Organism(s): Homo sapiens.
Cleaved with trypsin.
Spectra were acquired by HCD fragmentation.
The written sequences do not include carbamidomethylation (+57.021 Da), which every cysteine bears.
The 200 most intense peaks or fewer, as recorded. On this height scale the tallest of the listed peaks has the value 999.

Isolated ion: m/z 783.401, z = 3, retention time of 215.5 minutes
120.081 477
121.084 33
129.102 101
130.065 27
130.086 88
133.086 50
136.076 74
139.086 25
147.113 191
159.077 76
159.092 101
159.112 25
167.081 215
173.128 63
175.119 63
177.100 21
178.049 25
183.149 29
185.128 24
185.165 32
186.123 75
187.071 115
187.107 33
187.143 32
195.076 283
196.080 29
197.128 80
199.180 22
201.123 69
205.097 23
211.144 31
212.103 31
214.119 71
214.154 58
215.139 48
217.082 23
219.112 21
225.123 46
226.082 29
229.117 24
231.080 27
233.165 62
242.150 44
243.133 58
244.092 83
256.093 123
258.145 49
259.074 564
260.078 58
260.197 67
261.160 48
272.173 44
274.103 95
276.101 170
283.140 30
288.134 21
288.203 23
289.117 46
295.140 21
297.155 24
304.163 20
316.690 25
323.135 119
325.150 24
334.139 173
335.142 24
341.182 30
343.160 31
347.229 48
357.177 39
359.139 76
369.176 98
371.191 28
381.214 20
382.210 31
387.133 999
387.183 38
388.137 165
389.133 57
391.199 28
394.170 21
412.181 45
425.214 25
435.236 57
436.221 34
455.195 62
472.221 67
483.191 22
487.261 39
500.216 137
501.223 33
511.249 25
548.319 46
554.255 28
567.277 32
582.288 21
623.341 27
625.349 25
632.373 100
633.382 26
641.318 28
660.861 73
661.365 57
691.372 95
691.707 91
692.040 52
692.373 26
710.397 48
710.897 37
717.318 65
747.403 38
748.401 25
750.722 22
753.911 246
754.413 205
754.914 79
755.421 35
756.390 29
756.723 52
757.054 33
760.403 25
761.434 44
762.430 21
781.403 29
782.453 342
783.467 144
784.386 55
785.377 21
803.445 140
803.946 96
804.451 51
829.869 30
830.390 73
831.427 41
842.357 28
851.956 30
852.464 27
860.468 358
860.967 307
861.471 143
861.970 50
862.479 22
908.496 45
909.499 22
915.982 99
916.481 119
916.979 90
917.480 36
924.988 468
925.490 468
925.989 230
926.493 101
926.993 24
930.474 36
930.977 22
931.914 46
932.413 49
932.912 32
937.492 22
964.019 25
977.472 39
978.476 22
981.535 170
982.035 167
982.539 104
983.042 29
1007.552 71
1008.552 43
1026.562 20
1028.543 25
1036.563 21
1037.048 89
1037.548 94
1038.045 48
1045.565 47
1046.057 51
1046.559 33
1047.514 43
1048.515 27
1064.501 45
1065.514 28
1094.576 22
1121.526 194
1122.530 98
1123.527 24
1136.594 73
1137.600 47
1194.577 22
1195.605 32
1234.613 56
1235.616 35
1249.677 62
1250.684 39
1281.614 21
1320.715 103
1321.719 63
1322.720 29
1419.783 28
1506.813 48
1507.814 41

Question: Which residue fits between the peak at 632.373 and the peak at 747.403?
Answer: Taking the difference yields 115.030, in agreement with aspartate (D), residue mass 115.027.

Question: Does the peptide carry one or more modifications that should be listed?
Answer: Yes, the peptide bears cyclisation to pyroglutamate on the N-terminus and oxidation on M2.

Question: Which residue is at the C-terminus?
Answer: Lysine, i.e. K.

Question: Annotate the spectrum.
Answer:
- y1 +K, 147.113
- y2 +I, 260.197
- y3 +S, 347.229
- y5 +RE, 632.373
- y5++, 316.690
- y6 +D, 747.403
- y8 +FL, 1007.552
- y9 +E, 1136.594
- y10 +L, 1249.677
- y10++, 625.349
- y11 +A, 1320.715
- y11++, 660.861
- y12 +V, 1419.783
- y12++, 710.397
- y13 +S, 1506.813
- y13++, 753.911
- y14++ +V, 803.445
- y16++ +EN, 924.988
- y17++ +L, 981.535
- y18++ +Q, 1045.565
- b2 +[Gln->pyro-Glu]-QM[Oxidation], 259.074
- b3 +Q, 387.133
- b4 +L, 500.216
- y1-H2O, 129.102
- y1-NH3, 130.086
- y15-NH3++, 851.956
- y16-H2O++, 915.982
- y18-H2O++, 1036.563
- y18-NH3++, 1037.048
- b2-CH4SO, 195.076
- b3-CH4SO, 323.135
- b4-CH4SO, 436.221
- b4-NH3, 483.191
- b11-H2O, 1194.577
- a2, 231.080
- a3, 359.139
- a4, 472.221
- internal-VS-CO, 159.112
- internal-SI-CO, 173.128
- internal-AL, 185.128
- internal-NV-CO, 186.123
- internal-VS, 187.107
- internal-SI, 201.123
- internal-NV, 214.119
- internal-QL-CO, 214.154
- internal-LE-CO, 215.139
- internal-ES, 217.082
- internal-LE-H2O, 225.123
- internal-EN-H2O, 226.082
- internal-LD, 229.117
- internal-FL-CO, 233.165
- internal-QL, 242.150
- internal-LE, 243.133
- internal-EN, 244.092
- internal-SVA, 258.145
- internal-FL, 261.160
- internal-M[Oxidation]Q, 276.101
- internal-ENV-H2O, 325.150
- internal-ENV, 343.160
- internal-LEN, 357.177
- internal-QLE, 371.191
- F immonium, 120.081
- F immonium M+1, 121.084
- b2-CH4SO M+1, 196.080
- b2 M+1, 260.078
- b3 M+1, 388.137
- b4 M+1, 501.223
- y5 M+1, 633.382
- y11++ M+1, 661.365
- y12++ M+1, 710.897
- y6 M+1, 748.401
- y13++ M+1, 754.413
- y13++ M+2, 754.914
- y13++ M+3, 755.421
- y14++ M+1, 803.946
- y14++ M+2, 804.451
- y15-NH3++ M+1, 852.464
- y16-H2O++ M+1, 916.481
- y16-H2O++ M+2, 916.979
- y16-H2O++ M+3, 917.480
- y16++ M+1, 925.490
- y16++ M+2, 925.989
- y16++ M+3, 926.493
- y17++ M+1, 982.035
- y17++ M+2, 982.539
- y17++ M+3, 983.042
- y8 M+1, 1008.552
- y18-NH3++ M+1, 1037.548
- y18-NH3++ M+2, 1038.045
- y18++ M+1, 1046.057
- y18++ M+2, 1046.559
- y9 M+1, 1137.600
- y10 M+1, 1250.684
- y11 M+1, 1321.719
- y11 M+2, 1322.720
- y13 M+1, 1507.814

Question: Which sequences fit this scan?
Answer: [Gln->pyro-Glu]-QM[Oxidation]QLENVSVALEFLDRESIK
Match probability: 99%
Probably co-isolated: DASIVGFFDDSFSEAHSEFLK, 3+, precursor 783.37. Ions: b2 187.071, b3 274.103, y5 623.341, y6 760.403, y9 1047.514, y11 1281.614